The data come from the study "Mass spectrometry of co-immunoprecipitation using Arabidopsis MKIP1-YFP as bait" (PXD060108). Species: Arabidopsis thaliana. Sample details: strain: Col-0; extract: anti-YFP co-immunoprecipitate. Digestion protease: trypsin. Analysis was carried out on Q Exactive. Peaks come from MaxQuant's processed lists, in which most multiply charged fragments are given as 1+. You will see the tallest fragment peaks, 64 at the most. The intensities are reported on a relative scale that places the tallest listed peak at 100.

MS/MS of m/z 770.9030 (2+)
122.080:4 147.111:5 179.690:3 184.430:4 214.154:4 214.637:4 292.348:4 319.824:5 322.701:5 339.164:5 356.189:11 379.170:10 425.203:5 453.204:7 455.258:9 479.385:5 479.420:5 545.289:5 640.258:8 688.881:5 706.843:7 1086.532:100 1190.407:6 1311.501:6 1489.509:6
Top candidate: QLNVPGGTVDAQDVK (confidence 0.60)
Fragment annotation: y11 (1086.532) | b3 (356.189) | b4 (455.258) | b3-NH3 (339.164) | y1 (147.111) | a2 (214.154)